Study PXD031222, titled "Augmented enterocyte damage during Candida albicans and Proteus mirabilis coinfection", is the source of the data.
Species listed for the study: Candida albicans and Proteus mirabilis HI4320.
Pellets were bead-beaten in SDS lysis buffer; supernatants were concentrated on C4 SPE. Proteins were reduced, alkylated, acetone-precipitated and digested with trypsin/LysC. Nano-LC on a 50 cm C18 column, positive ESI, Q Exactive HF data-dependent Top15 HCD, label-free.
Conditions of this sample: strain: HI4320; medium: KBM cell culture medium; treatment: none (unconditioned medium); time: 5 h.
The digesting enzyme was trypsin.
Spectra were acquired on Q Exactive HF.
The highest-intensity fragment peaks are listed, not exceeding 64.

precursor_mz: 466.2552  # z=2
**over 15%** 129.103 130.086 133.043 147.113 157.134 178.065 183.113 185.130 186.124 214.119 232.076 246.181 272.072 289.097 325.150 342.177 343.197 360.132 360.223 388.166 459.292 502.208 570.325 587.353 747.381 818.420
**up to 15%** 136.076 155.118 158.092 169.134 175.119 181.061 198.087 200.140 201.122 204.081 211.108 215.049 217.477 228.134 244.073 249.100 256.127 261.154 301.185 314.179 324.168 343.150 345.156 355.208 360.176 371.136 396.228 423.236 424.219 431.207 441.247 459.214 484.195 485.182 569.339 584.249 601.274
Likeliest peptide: LAC[Carbamidomethyl]QVNVK
Conf.: 0.99
Calculated monoisotopic mass: 930.4957 Da
Bond coverage: 7 of 7
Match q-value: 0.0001
Protein match: Na(+)-translocating NADH-quinone reductase subunit F (nqrF, B4EUT9)
Observed mass: 930.496 Da
Order not shown by the fragments: none
Ions assigned: y1 (147.113) | y2 (246.181) | y3 (360.223) | y4 (459.292) | y5 (587.353) | y6 (747.381) | y7 (818.420) | b2 (185.130) | b3 (345.156) | y1-H2O (129.103) | y1-NH3 (130.086) | y3-NH3 (343.197) | y5-NH3 (570.325) | a2 (157.134) | VN-CO internal (186.124) | QV-CO internal (200.140) | AC[Carbamidomethyl]-CO internal (204.081) | VN internal (214.119) | QV internal (228.134) | AC[Carbamidomethyl] internal (232.076) | C[Carbamidomethyl]Q internal (289.097) | QVN internal (342.177) | AC[Carbamidomethyl]Q internal (360.132) | C[Carbamidomethyl]QV internal (388.166) | QVNV internal (441.247) | C[Carbamidomethyl]QVN internal (502.208) | imm. C(cam) (133.043)